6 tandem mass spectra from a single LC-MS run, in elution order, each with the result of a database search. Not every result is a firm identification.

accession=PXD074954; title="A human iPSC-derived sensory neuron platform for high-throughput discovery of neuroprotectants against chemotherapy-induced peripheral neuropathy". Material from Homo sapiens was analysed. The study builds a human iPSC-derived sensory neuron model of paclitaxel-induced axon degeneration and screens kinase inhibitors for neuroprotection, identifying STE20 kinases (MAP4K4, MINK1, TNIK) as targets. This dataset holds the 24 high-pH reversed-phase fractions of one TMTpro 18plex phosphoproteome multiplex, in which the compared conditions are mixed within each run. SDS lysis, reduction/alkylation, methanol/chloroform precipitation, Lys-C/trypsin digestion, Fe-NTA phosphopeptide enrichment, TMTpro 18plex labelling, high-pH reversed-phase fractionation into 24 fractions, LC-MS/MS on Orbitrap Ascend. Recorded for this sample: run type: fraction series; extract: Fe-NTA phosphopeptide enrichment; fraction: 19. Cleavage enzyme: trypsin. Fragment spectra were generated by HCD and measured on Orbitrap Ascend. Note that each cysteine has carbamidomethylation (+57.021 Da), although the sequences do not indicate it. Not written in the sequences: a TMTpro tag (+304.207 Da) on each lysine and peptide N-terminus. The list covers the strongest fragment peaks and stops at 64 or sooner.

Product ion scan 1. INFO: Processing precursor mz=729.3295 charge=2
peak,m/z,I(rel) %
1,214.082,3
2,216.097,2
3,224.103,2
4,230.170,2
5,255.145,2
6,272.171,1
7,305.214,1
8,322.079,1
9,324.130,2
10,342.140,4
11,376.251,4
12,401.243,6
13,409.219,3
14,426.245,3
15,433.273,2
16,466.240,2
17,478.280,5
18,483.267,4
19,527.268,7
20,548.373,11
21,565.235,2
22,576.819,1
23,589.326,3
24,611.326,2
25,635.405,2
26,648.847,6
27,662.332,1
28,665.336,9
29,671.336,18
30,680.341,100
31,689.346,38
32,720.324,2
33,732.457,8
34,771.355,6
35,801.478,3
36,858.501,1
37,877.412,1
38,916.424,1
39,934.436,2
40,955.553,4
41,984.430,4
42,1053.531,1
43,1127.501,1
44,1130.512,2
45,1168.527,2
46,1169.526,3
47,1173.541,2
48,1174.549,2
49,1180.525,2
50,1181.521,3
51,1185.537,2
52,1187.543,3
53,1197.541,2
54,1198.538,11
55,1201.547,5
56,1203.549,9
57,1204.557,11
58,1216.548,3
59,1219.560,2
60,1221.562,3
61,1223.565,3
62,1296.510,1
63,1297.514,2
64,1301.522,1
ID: AGSS[+79.9663]CQGPGPR
How sure: leaning, 75%
Close rivals: AGS[+79.9663]SCQGPGPR (doubtful, 25%)
Source protein: Protein Daple (CCDC88C, Q9P219) | Protein's organism: Homo sapiens
Ion assignments (top candidate): y2-NH3 255.145; y2 272.171; cleaved tag 305.214; b1 376.251; y4-NH3 409.219; y4 426.245; b2 433.273; y5-NH3 466.240; y5 483.267; b4-H3PO4 589.326; y6 611.326; precursor-H3PO4 2+ 680.341; precursor-H2O 2+ 720.324; y7 771.355; b6-H3PO4 877.412; b7-H3PO4 934.436; y10-H3PO4 984.430

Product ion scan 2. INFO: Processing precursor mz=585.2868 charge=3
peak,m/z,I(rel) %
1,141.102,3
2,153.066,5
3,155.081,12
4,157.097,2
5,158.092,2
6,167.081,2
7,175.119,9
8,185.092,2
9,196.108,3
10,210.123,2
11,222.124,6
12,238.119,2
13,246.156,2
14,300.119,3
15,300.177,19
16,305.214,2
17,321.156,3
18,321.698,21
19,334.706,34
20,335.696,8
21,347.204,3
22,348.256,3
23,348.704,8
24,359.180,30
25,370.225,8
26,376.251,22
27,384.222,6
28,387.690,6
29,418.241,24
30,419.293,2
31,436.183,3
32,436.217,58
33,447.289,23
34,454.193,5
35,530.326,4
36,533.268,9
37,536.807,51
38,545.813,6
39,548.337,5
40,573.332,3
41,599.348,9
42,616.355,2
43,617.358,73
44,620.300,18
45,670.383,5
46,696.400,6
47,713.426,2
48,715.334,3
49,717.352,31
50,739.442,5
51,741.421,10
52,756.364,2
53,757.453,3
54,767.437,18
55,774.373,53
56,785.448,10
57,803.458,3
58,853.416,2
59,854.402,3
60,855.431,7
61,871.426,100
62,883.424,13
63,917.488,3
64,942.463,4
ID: AATS[+79.9663]PAPGPSDATAR
How sure: confident, 98%
Molecular formula: C64[13C]7H118N19[15N]2O28P | Precursor error: +1.0 ppm | Intensity explained: 68% | Source protein: Zinc finger CCCH domain-containing protein 3 (ZC3H3, Q8IXZ2) | Protein's organism: Homo sapiens
Ion assignments: int(PG) 155.081; int(PS-CO) 157.097; y1-NH3 158.092; int(PS-H2O) 167.081; y1 175.119; int(PS) 185.092; y2 246.156; int(PSD) 300.119; cleaved tag 305.214; y3 347.204; a1 348.256; y7 2+ 359.180; b1 376.251; y8 2+ 387.690; y4 418.241; a2 419.293; y9 2+ 436.217; b2 447.289; int(PGPSD) 454.193; b3-H2O 530.326; y5 533.268; b3 548.337; b4-H3PO4 617.358; y6 620.300; b4 715.334; y7 717.352; y8-H2O 756.364; y8 774.373; b6-H3PO4 785.448; y9-H2O 853.416; y9-NH3 854.402; a6 855.431; y9 871.426; b6 883.424; y10 942.463

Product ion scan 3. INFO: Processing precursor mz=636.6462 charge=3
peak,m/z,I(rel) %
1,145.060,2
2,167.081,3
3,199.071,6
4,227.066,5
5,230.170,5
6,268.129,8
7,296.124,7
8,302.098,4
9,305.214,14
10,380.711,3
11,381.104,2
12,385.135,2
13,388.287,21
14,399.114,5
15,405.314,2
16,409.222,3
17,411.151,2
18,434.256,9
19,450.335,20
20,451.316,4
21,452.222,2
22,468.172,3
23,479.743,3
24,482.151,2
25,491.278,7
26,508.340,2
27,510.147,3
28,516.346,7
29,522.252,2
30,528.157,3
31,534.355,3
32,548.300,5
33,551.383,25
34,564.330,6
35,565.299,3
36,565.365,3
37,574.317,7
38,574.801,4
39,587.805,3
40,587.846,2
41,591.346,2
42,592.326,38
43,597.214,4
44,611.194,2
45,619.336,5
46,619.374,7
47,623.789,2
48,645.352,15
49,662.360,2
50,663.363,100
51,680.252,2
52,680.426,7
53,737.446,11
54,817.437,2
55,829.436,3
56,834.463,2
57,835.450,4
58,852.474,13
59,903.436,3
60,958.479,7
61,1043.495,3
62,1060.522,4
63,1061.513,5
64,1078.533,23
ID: EGTAPS[+79.9663]ENGETK
How sure: fairly confident, 95%
Molecular formula: C64[13C]14H129N16[15N]4O32P | Precursor error: -0.1 ppm | Intensity explained: 47% | Source protein: High mobility group nucleosome-binding domain-containing protein 3 (HMGN3, Q15651) | Protein's organism: Homo sapiens
Ion assignments: cleaved tag 305.214; b1 434.256; y1 451.316; b2 491.278; y2-H2O 534.355; a3 564.330; b3-H2O 574.317; b3 592.326; b4-H2O 645.352; b4 663.363; b6-H3PO4 829.436; y5-H2O 834.463; y5-NH3 835.450; y5 852.474; b7-H3PO4 958.479

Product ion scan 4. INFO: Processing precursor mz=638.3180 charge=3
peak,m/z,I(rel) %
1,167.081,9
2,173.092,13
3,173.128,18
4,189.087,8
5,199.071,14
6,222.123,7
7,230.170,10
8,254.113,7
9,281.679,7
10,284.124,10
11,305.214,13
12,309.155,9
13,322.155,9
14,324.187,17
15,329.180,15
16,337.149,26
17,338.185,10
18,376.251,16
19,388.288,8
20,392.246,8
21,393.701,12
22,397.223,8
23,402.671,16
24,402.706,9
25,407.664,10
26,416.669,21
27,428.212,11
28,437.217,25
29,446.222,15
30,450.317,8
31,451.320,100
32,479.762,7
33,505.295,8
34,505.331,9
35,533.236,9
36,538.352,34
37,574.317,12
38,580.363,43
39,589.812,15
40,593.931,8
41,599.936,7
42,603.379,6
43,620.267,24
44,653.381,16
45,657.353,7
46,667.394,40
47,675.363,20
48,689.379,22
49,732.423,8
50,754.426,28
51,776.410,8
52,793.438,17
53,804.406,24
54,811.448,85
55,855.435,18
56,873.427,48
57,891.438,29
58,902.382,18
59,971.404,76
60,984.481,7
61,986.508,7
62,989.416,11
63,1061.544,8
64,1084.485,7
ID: AES[+79.9663]TESIGSSEK
How sure: fairly confident, 90%
Close rivals: AEST[+79.9663]ESIGSSEK (doubtful, 5%)
Molecular formula: C64[13C]14H132N15[15N]4O33P | Precursor error: -0.1 ppm | Intensity explained: 49% | Source protein: Regulator of nonsense transcripts 3B (UPF3B, Q9BZI7) | Protein's organism: Homo sapiens
Ion assignments (top candidate): y2-H2O 2+ 281.679; cleaved tag 305.214; b1 376.251; y5-H2O 2+ 397.223; y1 451.320; b2 505.295; b3-H3PO4 574.317; y2 580.363; y3 667.394; b4-H3PO4 675.363; y4 754.426; y5-H2O 793.438; b5-H3PO4 804.406; y5 811.448; b6-H3PO4 891.438; b5 902.382; b6-H2O 971.404; b6 989.416; b8-H3PO4 1061.544; b7-H2O 1084.485

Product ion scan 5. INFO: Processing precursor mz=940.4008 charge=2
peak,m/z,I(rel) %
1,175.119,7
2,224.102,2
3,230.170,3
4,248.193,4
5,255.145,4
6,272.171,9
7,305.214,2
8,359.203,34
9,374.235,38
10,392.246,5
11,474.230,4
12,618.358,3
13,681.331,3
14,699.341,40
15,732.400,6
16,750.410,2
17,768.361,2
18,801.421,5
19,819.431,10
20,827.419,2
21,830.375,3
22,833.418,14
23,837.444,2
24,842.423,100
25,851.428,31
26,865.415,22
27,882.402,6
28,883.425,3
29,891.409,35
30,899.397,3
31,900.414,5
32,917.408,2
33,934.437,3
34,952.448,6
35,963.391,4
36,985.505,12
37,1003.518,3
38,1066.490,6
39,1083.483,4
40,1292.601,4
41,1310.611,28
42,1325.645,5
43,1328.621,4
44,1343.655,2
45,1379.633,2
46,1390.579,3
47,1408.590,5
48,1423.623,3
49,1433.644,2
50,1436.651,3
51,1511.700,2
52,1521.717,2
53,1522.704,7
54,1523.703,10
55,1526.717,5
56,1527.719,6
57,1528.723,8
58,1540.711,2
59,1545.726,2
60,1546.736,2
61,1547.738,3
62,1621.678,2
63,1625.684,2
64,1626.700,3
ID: S[+79.9663]PFNSPS[+79.9663]PQDSPR
How sure: confident, 99%
Molecular formula: C68[13C]7H117N19[15N]2O31P2 | Precursor error: -0.2 ppm | Intensity explained: 44% | Source protein: Nuclear factor 1 C-type (NFIC, P08651) | Protein's organism: Homo sapiens
Ion assignments: y1 175.119; y2-NH3 255.145; y2 272.171; cleaved tag 305.214; y3 359.203; y4 474.230; b3-H3PO4 618.358; y6-H2O 681.331; y6 699.341; b4-H3PO4 732.400; y7-H3PO4 768.361; b5-H3PO4 819.431; b4 830.375; y8-H3PO4 865.415; precursor-H3PO4 2+ 891.409; b5-H2O 899.397; b5 917.408; y9-H3PO4 952.448; y8 963.391; y10-H3PO4 1066.490; b7-H3PO4 1083.483; y12-H3PO4 1310.611; y12-H2O 1390.579; y12 1408.590; b10-H3PO4 1423.623

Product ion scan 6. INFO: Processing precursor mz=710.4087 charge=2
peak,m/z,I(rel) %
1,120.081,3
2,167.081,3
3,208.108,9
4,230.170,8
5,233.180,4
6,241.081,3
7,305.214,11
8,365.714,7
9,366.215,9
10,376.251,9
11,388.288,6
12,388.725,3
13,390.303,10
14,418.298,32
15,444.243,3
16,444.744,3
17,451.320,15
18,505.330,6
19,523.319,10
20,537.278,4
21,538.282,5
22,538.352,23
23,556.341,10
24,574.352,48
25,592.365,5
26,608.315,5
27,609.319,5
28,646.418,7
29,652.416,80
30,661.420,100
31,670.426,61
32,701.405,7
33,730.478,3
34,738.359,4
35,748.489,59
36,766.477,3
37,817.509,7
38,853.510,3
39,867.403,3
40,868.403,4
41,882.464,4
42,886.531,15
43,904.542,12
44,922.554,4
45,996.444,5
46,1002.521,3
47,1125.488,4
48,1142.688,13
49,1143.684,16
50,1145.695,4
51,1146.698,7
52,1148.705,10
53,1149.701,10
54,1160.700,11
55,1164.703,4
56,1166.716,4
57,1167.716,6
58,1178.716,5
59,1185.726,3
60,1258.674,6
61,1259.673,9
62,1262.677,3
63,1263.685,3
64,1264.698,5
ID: LSS[+79.9663]PISK
How sure: fairly confident, 95%
Molecular formula: C48[13C]14H109N10[15N]4O20P | Precursor error: -0.2 ppm | Intensity explained: 44%
Ion assignments: cleaved tag 305.214; a1 390.303; b1 418.298; y1 451.320; b2 505.330; y2 538.352; b3-H3PO4 574.352; precursor-H3PO4 2+ 661.420; precursor-H2O 2+ 701.405; y4-H2O 730.478; y4 748.489; y5-H3PO4 817.509; b5 882.464; y6-H3PO4 904.542; y6 1002.521